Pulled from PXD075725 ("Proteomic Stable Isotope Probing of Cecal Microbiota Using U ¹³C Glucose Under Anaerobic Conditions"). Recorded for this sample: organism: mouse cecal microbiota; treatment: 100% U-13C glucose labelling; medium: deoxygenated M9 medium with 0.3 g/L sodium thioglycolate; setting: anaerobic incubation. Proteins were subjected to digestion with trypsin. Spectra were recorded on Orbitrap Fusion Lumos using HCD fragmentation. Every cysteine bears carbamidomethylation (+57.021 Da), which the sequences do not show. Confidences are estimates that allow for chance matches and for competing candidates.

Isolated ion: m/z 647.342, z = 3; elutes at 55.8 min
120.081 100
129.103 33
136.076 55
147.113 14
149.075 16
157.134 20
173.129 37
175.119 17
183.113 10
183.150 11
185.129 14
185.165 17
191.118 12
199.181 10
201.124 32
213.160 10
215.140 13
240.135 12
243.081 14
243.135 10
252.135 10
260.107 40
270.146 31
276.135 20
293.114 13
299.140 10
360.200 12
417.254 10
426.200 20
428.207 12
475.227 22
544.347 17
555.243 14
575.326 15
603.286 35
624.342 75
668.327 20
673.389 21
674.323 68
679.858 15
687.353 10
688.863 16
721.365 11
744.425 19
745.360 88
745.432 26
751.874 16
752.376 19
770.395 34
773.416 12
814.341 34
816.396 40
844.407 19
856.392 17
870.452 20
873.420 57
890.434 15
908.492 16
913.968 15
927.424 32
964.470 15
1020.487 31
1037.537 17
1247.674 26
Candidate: LSSLYEPIEYGLSAGGKR [99%]
Modified residues: none
Theoretical neutral mass: 1939.0051 Da
Explained intensity: 30%
Neutral mass: 1939.004 Da
Order taken from the database: S3-L4, P7-I8, G11-L12, S13-A14, G15-K17
Fragment ions:
120.081 100 ?
129.103 33 ?
136.076 55 imm Y
147.113 14 ?
149.075 16 ?
157.134 20 ?
173.129 37 a2
175.119 17 y1
183.113 10 b2-H2O
183.150 11 ?
185.129 14 ?
185.165 17 ?
191.118 12 ?
199.181 10 ?
201.124 32 b2
213.160 10 ?
215.140 13 ?
240.135 12 ?
243.081 14 ?
243.135 10 ?
252.135 10 ?
260.107 40 ?
270.146 31 b3-H2O
276.135 20 ?
293.114 13 ?
299.140 10 ?
360.200 12 ?
417.254 10 y4
426.200 20 ?
428.207 12 ?
475.227 22 ?
544.347 17 ?
555.243 14 ?
575.326 15 y6
603.286 35 ?
624.342 75 y12^2
668.327 20 ?
673.389 21 ?
674.323 68 ?
679.858 15 y13-H2O^2
687.353 10 ?
688.863 16 y13^2
721.365 11 ?
744.425 19 ?
745.360 88 ?
745.432 26 y8
751.874 16 ?
752.376 19 ?
770.395 34 y14^2
773.416 12 ?
814.341 34 ?
816.396 40 ?
844.407 19 ?
856.392 17 ?
870.452 20 y16^2
873.420 57 ?
890.434 15 ?
908.492 16 y9
913.968 15 y17^2
927.424 32 ?
964.470 15 ?
1020.487 31 ?
1037.537 17 y10
1247.674 26 y12